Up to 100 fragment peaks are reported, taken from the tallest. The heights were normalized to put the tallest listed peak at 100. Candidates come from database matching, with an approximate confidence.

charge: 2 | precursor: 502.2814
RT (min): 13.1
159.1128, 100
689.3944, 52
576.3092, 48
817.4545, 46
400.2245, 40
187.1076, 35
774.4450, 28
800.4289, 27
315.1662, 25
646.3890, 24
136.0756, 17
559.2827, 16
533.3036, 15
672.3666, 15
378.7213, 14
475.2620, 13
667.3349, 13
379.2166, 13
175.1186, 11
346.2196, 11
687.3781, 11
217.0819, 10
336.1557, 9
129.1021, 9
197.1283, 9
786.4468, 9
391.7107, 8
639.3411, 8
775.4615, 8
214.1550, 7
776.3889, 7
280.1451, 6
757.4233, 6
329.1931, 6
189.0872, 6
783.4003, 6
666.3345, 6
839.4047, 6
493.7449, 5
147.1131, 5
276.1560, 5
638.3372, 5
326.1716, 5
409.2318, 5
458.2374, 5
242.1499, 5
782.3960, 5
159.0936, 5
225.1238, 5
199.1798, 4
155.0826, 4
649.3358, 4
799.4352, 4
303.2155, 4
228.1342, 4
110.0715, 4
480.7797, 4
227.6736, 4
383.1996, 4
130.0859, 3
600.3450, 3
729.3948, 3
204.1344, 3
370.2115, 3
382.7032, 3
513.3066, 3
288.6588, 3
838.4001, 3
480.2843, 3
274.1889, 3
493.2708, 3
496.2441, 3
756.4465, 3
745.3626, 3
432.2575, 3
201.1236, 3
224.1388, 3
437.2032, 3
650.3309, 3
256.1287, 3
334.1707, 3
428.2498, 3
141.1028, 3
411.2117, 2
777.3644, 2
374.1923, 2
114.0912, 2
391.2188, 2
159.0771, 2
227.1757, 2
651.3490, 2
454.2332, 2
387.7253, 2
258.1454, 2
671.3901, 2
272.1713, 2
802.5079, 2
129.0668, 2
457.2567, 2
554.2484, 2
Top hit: SVQLTEK[Carbamyl]R
Posterior probability: 0.90
Molecular formula: C41H74N14O15
Calculated monoisotopic mass: 1002.5458 Da
Precursor mass error: +2.4 ppm
Share of listed intensity explained: 55%
Bonds covered: 6 of 7
Fragment annotation:
159.1128: a2
689.3944: y5
576.3092: y4
817.4545: y6
400.2245: y6-H2O++
187.1076: b2
800.4289: y6-NH3
315.1662: b3
559.2827: y4-NH3
672.3666: y5-NH3
475.2620: y3
175.1186: y1
346.2196: y2
214.1550: internal-QL-CO
280.1451: y4-NH3++
329.1931: y2-NH3
409.2318: y6++
458.2374: y3-NH3
242.1499: internal-QL
799.4352: y6-H2O
228.1342: internal-VQ
288.6588: y4++
493.2708: prec-H2O++
428.2498: b4
671.3901: y5-H2O

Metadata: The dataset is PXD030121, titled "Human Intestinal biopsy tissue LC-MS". The sample was sourced from Homo sapiens. Sample conditions: material: colon biopsy tissue; clinical group: severe ulcerative colitis; treatment: none (no infliximab history). Digestion was done with trypsin. The peptide ions were fragmented by HCD; the mass spectrometer was Orbitrap Exploris 480.